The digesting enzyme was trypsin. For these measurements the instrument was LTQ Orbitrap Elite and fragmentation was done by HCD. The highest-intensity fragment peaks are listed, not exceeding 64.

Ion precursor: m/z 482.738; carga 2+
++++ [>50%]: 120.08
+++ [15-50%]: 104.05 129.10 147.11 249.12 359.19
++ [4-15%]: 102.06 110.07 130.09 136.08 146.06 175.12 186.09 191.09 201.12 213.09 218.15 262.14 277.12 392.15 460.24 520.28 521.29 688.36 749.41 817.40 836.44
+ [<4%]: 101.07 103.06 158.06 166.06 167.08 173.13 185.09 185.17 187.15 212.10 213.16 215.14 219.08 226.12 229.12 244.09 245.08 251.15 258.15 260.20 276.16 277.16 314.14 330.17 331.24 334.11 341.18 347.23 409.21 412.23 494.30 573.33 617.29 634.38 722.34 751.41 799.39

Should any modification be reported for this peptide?
No modifications to list.

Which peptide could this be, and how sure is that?
FEDLTPDK
How sure: almost certain, 99%
Other possibilities: none found

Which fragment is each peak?
imm. E: 102.06
imm. F: 120.08
y1-H2O: 129.10
y1-NH3: 130.09
y1: 147.11
int PD-CO: 185.09
int LT-CO: 187.15
int DL-CO: 201.12
int PD: 213.09
int LT: 215.14
int DL: 229.12
int ED: 245.08
a2: 249.12
y2: 262.14
b2: 277.12
int TPD: 314.14
int DLT: 330.17
y3-H2O: 341.18
y3: 359.19
b3: 392.15
y4: 460.24
y5: 573.33
y6: 688.36
y7-H2O: 799.39
y7: 817.40

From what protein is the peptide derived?
T-complex protein 1 subunit epsilon (CCT5, Q59Z12), residues 352 to 359.

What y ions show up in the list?
y1, y2, y3, y4, y5, y6 and y7.